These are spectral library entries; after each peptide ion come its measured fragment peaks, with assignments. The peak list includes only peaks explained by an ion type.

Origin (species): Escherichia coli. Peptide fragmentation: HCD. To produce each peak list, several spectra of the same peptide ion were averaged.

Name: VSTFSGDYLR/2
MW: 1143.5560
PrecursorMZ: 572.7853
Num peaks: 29
120.081 37 imm. F
136.076 18 imm. Y
158.093 5 y1-NH3+
159.113 27 a2+
161.092 4 int ST-CO
169.097 12 b2-H2O+
171.077 5 int ST-H2O
175.119 31 y1+
187.108 21 b2+
189.087 6 int ST
207.113 3 int FS-CO
221.129 38 int TF-CO
231.113 5 int TF-H2O
235.108 4 int FS
249.124 10 int TF
270.145 27 b3-H2O+
288.203 6 y2+
429.211 4 y7++
434.240 6 y3-NH3+
449.208 17 int GDYL
451.267 30 y3+
470.730 27 y8-H2O++
566.292 8 y4+
623.315 37 y5+
692.337 3 y6-H2O+
710.346 100 y6+
857.415 50 y7+
958.463 40 y8+
1045.495 32 y9+
How sure: confident, 99%

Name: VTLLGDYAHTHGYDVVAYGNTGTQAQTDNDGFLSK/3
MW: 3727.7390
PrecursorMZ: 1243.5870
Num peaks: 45
296.198 66 b3-H2O+
314.209 20 b3+
347.230 31 y3+
399.299 11 a4+
427.293 12 b4+
494.299 10 y4+
551.321 54 y5+
666.346 15 y6+
714.845 11 b13++
763.361 12 y7-NH3+
772.365 100 b14++
780.390 40 y7+
821.899 91 b15++
862.429 10 b16-H2O++
895.417 32 y8+
906.952 69 b17++
958.937 12 y18++
970.505 14 b9+
988.486 20 b18++
996.465 68 y9+
1016.994 13 b19++
1071.547 13 b10+
1074.016 14 b20++
1107.502 25 y10-NH3+
1124.527 52 y10+
1195.562 84 y11+
1208.607 20 b11+
1267.609 12 b24++
1306.597 21 y12-NH3+
1323.621 27 y12+
1424.666 25 y13+
1428.685 19 b13+
1481.690 62 y14+
1582.738 30 y15+
1642.793 33 b15+
1651.747 13 y31++
1696.785 19 y16+
1736.776 19 y17-NH3+
1741.857 47 b16+
1753.804 58 y17+
1812.902 37 b17+
1899.850 14 y18-NH3+
1916.876 29 y18+
1975.965 26 b18+
1987.916 29 y19+
How sure: confident, 99%